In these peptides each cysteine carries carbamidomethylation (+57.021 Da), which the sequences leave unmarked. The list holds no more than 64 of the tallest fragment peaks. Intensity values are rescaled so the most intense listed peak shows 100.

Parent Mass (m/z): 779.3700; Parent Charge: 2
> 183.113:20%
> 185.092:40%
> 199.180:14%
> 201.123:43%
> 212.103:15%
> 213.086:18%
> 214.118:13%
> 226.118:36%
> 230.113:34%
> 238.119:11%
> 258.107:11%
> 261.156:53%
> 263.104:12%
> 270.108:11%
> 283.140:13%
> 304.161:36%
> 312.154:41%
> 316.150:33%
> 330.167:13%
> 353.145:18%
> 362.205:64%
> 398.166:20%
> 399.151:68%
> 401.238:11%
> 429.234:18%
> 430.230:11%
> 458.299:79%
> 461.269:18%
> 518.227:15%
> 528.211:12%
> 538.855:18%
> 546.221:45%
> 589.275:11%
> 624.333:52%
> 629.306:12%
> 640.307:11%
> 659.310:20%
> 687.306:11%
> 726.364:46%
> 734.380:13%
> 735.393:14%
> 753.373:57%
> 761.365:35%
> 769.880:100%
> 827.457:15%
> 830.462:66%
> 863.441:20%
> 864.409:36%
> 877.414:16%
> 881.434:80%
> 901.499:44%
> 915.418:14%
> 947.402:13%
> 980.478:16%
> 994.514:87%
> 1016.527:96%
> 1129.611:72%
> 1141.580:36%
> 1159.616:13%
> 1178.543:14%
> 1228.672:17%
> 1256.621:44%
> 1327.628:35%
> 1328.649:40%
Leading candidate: QTADFLQEYVTNK isolated at M+1, probability 0.90
Modified residues: none | Monoisotopic mass: 1555.7518 Da | Species: Homo sapiens | Measured neutral mass: 1556.725 Da (M+1 peak) | Order not shown by the fragments: Q1-T2, N12-K13
Explained peaks:
183.113,VT-H2O internal
201.123,VT internal
212.103,b(2)-H2O
213.086,b(2)-NH3
230.113,b(2)
258.107,QE internal
261.156,y(2)
263.104,DF internal
283.140,b(3)-H2O
362.205,y(3)
398.166,b(4)-H2O
399.151,b(4)-NH3
461.269,y(4)
546.221,b(5)-NH3
624.333,y(5)
659.310,b(6)-NH3
753.373,y(6)
769.880,prec-H2O²⁺
864.409,y(7)-NH3
881.434,y(7)
915.418,b(8)-H2O
994.514,y(8)
1141.580,y(9)
1178.543,b(10)-NH3
1256.621,y(10)
1327.628,y(11)

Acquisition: The origin of the sample is Homo sapiens. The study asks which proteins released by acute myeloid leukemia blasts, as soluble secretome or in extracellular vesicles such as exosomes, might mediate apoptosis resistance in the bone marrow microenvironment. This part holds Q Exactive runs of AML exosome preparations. Conditions of this sample: material: exosomes (extracellular vesicles) from AML blasts; clinical group: acute myeloid leukemia; method: LC-MS/MS, Q Exactive. Enzyme used for proteolysis: trypsin. Tandem mass spectra were obtained by HCD.